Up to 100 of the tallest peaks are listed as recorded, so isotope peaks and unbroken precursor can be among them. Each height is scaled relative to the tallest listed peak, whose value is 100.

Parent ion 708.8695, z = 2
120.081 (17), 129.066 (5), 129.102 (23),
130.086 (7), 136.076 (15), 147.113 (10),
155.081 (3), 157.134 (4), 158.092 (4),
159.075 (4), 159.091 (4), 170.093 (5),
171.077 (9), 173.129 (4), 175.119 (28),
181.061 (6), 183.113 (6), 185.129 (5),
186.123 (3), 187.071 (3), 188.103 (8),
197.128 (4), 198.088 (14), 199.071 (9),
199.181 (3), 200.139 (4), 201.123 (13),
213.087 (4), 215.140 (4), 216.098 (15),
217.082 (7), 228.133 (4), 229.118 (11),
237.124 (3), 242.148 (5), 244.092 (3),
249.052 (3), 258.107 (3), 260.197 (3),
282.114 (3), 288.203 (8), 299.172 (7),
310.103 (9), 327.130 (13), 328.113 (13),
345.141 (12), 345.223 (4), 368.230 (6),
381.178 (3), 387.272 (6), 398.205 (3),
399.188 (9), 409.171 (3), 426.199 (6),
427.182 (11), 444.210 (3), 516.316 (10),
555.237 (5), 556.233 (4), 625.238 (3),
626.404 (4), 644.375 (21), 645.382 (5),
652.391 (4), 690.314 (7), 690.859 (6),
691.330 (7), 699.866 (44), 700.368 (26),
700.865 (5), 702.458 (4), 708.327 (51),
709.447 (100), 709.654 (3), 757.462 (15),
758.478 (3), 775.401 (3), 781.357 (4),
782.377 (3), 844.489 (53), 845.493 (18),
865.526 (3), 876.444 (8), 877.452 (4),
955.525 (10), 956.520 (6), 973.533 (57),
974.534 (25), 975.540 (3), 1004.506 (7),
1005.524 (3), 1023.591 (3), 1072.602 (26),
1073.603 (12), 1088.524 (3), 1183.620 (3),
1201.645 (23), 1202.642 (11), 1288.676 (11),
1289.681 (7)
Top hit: QSEVESIQEVLR
Est. probability: 0.99
Formula: C59H101N17O23; Precursor mass error: -0.8 ppm; Explained intensity: 57%; Cleavages seen: 11 of 11; Precursor neutral mass: 1415.724 Da; Stretches of unproven order: none
Fragment ions:
175.119,y_1
288.203,y_2
387.272,y_3
516.316,y_4
644.375,y_5
757.462,y_6
844.489,y_7
973.533,y_8
1072.602,y_9
1201.645,y_10
1288.676,y_11
216.098,b_2
345.141,b_3
444.210,b_4
158.092,y_1-NH3
955.525,y_8-H2O
198.088,b_2-H2O
199.071,b_2-NH3
327.130,b_3-H2O
328.113,b_3-NH3
426.199,b_4-H2O
427.182,b_4-NH3
555.237,b_5-H2O
188.103,a_2
699.866,prec-H2O(2+)
173.129,internal SI-CO
183.113,internal SI-H2O
201.123,internal SI
217.082,internal SE
229.118,internal EV
242.148,internal IQ
258.107,internal QE
645.382,y_5 isotope
700.368,prec-H2O(2+) isotope
700.865,prec-H2O(2+) 2nd isotope
845.493,y_7 isotope
956.520,y_8-H2O isotope
974.534,y_8 isotope
975.540,y_8 2nd isotope
1073.603,y_9 isotope
1202.642,y_10 isotope
1289.681,y_11 isotope
Likely interfering peptide: IANLQTDLSDGLR (2+), giving b_2 185.129, b_3 299.172, y_3 345.223, y_7 775.401, y_8 876.444, y_9 1004.506

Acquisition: Sample details: strain: H9c2. The peptides result from digestion with trypsin. Fragmentation method: HCD.